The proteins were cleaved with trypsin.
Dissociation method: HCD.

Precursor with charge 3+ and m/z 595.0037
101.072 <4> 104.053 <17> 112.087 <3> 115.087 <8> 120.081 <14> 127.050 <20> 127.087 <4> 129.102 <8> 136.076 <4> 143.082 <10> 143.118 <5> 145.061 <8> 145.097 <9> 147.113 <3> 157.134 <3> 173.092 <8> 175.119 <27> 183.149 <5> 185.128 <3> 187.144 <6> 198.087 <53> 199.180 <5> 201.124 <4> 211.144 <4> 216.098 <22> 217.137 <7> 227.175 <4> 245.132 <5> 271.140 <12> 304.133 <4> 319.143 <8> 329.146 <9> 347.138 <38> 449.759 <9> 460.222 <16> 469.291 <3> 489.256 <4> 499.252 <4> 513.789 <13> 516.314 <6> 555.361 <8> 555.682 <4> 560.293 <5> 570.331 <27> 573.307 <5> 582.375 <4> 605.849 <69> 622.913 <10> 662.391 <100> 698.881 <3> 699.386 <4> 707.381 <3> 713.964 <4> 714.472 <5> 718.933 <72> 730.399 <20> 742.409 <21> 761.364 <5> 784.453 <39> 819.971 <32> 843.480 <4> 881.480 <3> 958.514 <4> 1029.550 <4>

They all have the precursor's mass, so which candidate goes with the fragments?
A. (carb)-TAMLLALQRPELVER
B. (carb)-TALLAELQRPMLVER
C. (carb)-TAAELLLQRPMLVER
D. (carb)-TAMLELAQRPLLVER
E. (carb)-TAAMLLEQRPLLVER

A ((carb)-TAMLLALQRPELVER).

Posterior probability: 0.99
Identified fragments: y11++ 662.391 | y12++ 718.933 | y10++ 605.849 | b2-H2O 198.087 | y13++ 784.453 | b3 347.138 | y14++ 819.971 | y9++ 570.331 | y1 175.119 | b2 216.098 | y6 742.409 | M immonium 104.053 | b4 460.222 | y8++ 513.789 | y7++ 449.759 | a3 319.143 | b1 145.061 | ML-CO internal 217.137 | y4 516.314 | ML internal 245.132 | b5 573.307 | LL-CO internal 199.180 | LL internal 227.175 | Q immonium 101.072 | R-NH3 immonium 112.087 | y7-NH3 881.480 | ALQR internal 469.291 | LA internal 185.128 | LA-CO internal 157.134